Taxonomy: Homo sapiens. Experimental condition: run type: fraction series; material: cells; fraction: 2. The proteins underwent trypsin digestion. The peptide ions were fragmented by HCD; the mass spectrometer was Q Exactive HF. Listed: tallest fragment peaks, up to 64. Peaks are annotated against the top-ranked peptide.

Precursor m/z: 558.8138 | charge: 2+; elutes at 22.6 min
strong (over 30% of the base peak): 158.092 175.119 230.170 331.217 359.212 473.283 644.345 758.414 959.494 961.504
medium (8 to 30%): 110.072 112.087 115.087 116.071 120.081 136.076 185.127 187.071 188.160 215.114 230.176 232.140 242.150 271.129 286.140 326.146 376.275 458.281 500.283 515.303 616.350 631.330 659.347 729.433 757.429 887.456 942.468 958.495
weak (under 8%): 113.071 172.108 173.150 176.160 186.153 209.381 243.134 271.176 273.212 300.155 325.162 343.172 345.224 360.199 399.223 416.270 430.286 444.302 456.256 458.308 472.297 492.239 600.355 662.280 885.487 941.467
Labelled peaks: y1 at 175.12, y2 at 232.14, y3 at 360.20, y4 at 473.28, y6 at 659.35, y7 at 758.41, b1 at 359.21, b2 at 458.28, b3 at 515.30, b4 at 644.35, b5 at 757.43, b6 at 885.49, y1-NH3 at 158.09, y2-NH3 at 215.11, y3-NH3 at 343.17, y4-NH3 at 456.26, a1 at 331.22, a2 at 430.29, a4 at 616.35, a5 at 729.43, internal-GE at 187.07, internal-LQ at 242.15, internal-EL at 243.13, internal-VGE at 286.14, internal-GEL at 300.16, internal-VGEL at 399.22, imm R-NH3 at 112.09, tag ion at 230.17
Likeliest peptide: (tmt)-EVGELQGR (high, 99%)
Modified residues: a TMT 6/10/11-plex tag on the N-terminus
Calculated mass: 1115.6138 Da
Precursor mass error: -0.7 ppm
Matched intensity: 64%
Bonds covered: 7 of 7
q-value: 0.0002
Protein match: Myosin-14 (MYH14, Q7Z406)
Location: 891-898
Observed mass: 1115.613 Da